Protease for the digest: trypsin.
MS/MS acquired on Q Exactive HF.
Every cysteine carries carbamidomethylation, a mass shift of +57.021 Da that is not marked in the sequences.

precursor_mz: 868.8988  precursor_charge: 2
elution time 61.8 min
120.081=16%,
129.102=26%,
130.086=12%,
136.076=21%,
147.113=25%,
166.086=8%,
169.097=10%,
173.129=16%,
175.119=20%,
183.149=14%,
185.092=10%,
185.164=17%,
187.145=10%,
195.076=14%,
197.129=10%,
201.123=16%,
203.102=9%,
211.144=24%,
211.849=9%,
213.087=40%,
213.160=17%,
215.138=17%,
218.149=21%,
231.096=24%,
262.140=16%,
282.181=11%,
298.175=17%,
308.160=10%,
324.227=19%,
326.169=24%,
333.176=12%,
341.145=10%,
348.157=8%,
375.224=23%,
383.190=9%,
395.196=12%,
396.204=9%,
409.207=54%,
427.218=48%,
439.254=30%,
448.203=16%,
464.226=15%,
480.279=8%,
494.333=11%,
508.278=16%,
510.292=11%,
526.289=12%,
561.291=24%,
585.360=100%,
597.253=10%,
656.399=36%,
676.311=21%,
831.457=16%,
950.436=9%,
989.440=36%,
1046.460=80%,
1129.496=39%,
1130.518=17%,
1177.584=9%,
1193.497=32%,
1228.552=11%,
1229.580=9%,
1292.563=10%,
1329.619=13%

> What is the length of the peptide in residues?
The peptide has 16 residues.

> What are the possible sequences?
{"ETITVM(ox)GPSEDLDDAK": "99%"}

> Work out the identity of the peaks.
129.10 (y1-H2O); 130.09 (y1-NH3); 147.11 (y1); 201.12 (y2-NH3); 203.10 (a2); 213.09 (b2-H2O); 218.15 (y2); 231.10 (b2); 326.17 (b3-H2O); 333.18 (y3); 348.16 (TVM(ox) internal); 427.22 (b4-H2O); 448.20 (y4); 526.29 (b5-H2O); 561.29 (y5); 597.25 (y11²⁺); 676.31 (y6); 989.44 (y9); 1046.46 (y10); 1129.50 (y11-CH4SO); 1193.50 (y11); 1292.56 (y12); 1329.62 (y13-CH4SO)

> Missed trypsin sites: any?
Count: 0.

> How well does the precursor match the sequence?
theoretical_mz=868.8984; error=+0.5 ppm.

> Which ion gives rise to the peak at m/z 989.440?
m/z 989.440 is due to y9, that is, the last 9 residues (PSEDLDDAK), charge 1+.